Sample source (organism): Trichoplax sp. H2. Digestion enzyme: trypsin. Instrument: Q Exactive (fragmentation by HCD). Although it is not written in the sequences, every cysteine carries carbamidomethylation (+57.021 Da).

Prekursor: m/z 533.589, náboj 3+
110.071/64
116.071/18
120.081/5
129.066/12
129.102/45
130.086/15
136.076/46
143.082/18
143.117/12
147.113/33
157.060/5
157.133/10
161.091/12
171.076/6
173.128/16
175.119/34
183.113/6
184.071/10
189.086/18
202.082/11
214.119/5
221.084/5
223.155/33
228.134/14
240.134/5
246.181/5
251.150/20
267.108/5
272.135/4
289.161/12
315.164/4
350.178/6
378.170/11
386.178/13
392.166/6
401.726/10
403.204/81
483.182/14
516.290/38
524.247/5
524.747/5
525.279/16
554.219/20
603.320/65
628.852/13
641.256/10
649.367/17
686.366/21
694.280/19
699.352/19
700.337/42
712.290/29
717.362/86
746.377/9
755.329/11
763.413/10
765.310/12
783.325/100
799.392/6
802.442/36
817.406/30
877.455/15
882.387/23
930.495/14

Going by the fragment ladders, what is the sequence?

Precursor neutral mass is 1597.745 Da (m/z 533.589, charge state 3+).

In the y series, reading runs from the C-terminus and begins at water plus a proton (19.018):
y1 175.119: +156.101 = R
y2 289.161: +114.042 = N
y3 403.204: +114.043 = N
y4 516.290: +113.086 = L/I
y5 603.320: +87.030 = S
y6 717.362: +114.042 = N
Whole peptide (MH+) minus the last y ion: 881.39 = an unresolved gap

Reading from the N-terminal end, the b series starts at a proton (1.007):
b(n) 483.182: +482.175 = an unresolved gap
b(n) 554.219: +71.037 = A
b(n) 641.256: +87.037 = S
b(n) 712.290: +71.034 = A
b(n) 783.325: +71.035 = A
b(n) 882.387: +99.062 = V

Partial sequence: <gap 482.175>ASAAVNSLNNR. L stands for leucine or isoleucine, which have the same mass.

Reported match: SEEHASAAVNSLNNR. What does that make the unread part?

SEEH accounts for the 482.175 gap (calc. 482.176).
The peptide's calculated mass is 1597.744 Da.

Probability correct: 0.99
Interpreted peaks: 175.12 -> y(1) +R | 289.16 -> y(2) +N | 403.20 -> y(3) +N | 516.29 -> y(4) +L | 603.32 -> y(5) +S | 717.36 -> y(6) +N | 483.18 -> b(4) | 554.22 -> b(5) +A | 641.26 -> b(6) +S | 712.29 -> b(7) +A | 783.33 -> b(8) +A | 392.17 -> b(8)++ | 882.39 -> b(9) +V | 272.14 -> y(2)-NH3 | 386.18 -> y(3)-NH3 | 699.35 -> y(6)-H2O | 700.34 -> y(6)-NH3 | 350.18 -> y(6)-H2O++ | 694.28 -> b(7)-H2O | 765.31 -> b(8)-H2O | 189.09 -> a(2) | 755.33 -> a(8) | 143.08 -> int. AA | 184.07 -> int. NS-H2O | 202.08 -> int. NS | 214.12 -> int. VN | 228.13 -> int. LN | 267.11 -> int. EH | 315.16 -> int. NSL | 110.07 -> imm. H